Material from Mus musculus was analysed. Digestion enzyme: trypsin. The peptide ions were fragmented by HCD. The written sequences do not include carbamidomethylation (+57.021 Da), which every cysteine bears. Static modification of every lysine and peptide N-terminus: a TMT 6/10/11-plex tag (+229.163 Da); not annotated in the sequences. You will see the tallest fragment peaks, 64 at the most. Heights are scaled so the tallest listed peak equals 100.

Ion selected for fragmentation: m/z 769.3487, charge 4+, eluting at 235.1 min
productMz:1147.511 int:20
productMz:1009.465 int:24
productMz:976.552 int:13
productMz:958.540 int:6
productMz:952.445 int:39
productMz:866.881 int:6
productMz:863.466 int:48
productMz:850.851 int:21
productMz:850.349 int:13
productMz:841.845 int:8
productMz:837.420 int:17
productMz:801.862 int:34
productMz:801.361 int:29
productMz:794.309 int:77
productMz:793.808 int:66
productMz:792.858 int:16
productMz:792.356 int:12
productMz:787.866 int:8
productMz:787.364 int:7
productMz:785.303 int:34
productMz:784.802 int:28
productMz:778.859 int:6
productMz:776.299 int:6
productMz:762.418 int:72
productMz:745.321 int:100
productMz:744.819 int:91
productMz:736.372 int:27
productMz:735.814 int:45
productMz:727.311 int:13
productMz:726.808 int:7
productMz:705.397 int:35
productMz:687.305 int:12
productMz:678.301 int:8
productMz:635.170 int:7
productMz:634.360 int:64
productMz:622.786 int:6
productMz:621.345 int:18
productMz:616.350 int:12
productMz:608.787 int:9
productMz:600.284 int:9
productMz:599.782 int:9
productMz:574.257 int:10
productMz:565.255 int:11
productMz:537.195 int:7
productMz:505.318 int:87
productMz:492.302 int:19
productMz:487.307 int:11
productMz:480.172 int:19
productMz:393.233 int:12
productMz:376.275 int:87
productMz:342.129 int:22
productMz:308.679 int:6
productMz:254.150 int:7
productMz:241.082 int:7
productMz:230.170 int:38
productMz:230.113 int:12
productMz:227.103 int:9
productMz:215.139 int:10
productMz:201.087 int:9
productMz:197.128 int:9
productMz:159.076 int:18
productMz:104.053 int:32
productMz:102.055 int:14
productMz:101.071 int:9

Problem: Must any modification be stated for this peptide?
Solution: Yes, the following: phosphorylation on S8 and phosphorylation on S9.

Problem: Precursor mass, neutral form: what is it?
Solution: 3073.366 Da. Working: subtract the proton mass 1.00728 from the m/z, then multiply by 4.

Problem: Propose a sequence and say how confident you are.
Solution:
1. YVEDTDGS[+79.9663]S[+79.9663]PEDLMAVLTGAEEK | 0.99

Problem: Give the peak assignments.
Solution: 102.055 [imm. E], 104.053 [imm. M], 159.076 [int. TG], 197.128 [int. LT-H2O], 201.087 [int. AE], 215.139 [int. LT], 227.103 [int. PE], 230.113 [int. TGA], 230.170 [intact tag], 308.679 [y3-H2O++], 342.129 [int. PED], 376.275 [y1], 393.233 [b1], 487.307 [y2-H2O], 492.302 [b2], 505.318 [y2], 616.350 [y3-H2O], 621.345 [b3], 634.360 [y3], 705.397 [y4], 736.372 [b4], 762.418 [y5], 837.420 [b5], 863.466 [y6], 952.445 [b6], 958.540 [y7-H2O], 976.552 [y7], 1009.465 [b7]

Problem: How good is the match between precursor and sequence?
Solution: The m/z should be 769.3456 in theory, so the error is +4.0 ppm.

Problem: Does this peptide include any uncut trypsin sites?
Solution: No missed sites.

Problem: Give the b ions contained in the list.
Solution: b1, b2, b3, b4, b5, b6 and b7.

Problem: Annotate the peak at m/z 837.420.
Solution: That's b5 at m/z 837.420, in other words the first 5 residues (YVEDT), charge 1+.